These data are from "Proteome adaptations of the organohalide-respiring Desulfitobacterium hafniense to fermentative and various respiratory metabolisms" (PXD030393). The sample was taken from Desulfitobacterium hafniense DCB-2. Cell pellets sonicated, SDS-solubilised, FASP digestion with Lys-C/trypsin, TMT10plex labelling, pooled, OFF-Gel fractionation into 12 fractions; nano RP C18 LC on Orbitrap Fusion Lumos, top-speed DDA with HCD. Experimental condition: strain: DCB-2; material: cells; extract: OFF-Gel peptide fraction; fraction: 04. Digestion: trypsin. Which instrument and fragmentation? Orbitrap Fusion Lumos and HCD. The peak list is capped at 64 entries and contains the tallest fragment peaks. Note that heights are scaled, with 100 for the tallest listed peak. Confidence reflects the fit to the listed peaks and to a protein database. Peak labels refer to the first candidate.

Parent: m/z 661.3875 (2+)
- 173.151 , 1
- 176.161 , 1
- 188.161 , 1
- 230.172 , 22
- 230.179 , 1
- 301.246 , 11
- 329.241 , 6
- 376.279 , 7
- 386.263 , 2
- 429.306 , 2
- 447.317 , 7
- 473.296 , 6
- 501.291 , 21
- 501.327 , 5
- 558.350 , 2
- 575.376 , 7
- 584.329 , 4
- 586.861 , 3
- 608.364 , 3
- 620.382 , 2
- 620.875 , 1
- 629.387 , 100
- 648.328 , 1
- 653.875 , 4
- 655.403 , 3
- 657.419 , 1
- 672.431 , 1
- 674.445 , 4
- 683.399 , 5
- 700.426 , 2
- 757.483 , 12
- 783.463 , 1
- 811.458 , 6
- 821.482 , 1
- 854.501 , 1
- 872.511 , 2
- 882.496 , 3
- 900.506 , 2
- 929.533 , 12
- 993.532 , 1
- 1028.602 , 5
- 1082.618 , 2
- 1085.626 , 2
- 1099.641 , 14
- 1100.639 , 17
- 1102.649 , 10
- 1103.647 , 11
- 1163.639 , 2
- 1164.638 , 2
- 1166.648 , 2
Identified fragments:
mz,ion
629.387,p-CH4SO++
230.172,cleaved tag
501.291,b3
929.533,y7-CH4SO
757.483,y5-CH4SO
301.246,a1
575.376,y3
376.279,y1
447.317,y2
329.241,b1
811.458,b6-CH4SO
473.296,a3
683.399,b5-CH4SO
584.329,b4-CH4SO
674.445,y4
882.496,b7-CH4SO
386.263,b2
872.511,y6-CH4SO
429.306,y2-H2O
558.350,y3-NH3
648.328,b4
993.532,y7
821.482,y5
657.419,y4-NH3
Peptide matches:
1) [TMT6plex]-VGDM[Oxidation]VQAK[TMT6plex] (confidence 99%)
Formula: C51[13C]8H102N12[15N]2O17S
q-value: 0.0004